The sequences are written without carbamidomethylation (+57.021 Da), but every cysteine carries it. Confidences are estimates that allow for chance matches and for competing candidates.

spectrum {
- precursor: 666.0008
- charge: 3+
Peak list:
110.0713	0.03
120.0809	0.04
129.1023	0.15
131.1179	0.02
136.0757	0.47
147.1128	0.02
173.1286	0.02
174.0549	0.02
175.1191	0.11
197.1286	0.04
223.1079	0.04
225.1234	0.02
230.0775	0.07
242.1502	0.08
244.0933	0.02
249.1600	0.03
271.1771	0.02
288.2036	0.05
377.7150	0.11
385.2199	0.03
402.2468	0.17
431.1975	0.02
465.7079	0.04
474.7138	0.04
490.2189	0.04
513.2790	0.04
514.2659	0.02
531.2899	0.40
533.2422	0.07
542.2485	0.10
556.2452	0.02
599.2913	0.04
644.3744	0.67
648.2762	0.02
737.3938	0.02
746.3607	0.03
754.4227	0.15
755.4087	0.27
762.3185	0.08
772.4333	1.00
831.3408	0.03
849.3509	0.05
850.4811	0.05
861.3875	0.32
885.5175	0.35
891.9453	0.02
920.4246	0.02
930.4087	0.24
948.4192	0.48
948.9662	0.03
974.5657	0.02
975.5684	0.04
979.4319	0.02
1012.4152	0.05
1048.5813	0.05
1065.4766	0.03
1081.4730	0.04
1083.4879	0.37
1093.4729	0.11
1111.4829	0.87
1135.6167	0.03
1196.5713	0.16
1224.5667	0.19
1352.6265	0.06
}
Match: VNNRDFN[+0.9840]SYIQLENLR
Posterior probability: 0.99
Other candidates: none found
Modified residues: deamidation on N7; Theoretical neutral mass: 1994.9810 Da; Explained intensity: 87%; Bonds covered: 13 of 15; Order not fixed by the main ion series: N3-D5
Labelled peaks: 120.0809 = imm(F), 136.0757 = imm(Y), 175.1191 = y1, 242.1502 = int(IQ), 244.0933 = int(EN), 271.1771 = y2-NH3, 288.2036 = y2, 377.7150 = y6-H2O++, 385.2199 = y3-NH3, 402.2468 = y3, 431.1975 = b7++, 465.7079 = b8-H2O++, 474.7138 = b8++, 513.2790 = y4-H2O, 514.2659 = y4-NH3, 531.2899 = y4, 533.2422 = int(NRDF), 556.2452 = b9++, 599.2913 = b5, 644.3744 = y5, 746.3607 = b6, 754.4227 = y6-H2O, 755.4087 = y6-NH3, 772.4333 = y6, 861.3875 = b7, 885.5175 = y7, 891.9453 = y14++, 920.4246 = a8, 930.4087 = b8-H2O, 948.4192 = b8, 948.9662 = y15++, 1048.5813 = y8, 1083.4879 = a9, 1093.4729 = b9-H2O, 1111.4829 = b9, 1135.6167 = y9, 1196.5713 = a10, 1224.5667 = b10, 1352.6265 = b11

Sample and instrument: Organism(s): Borreliella burgdorferi. Sample conditions: run type: fraction series; strain: B31-5A4; extract: total proteome, high pH reversed-phase fractionation; fraction: fraction 3.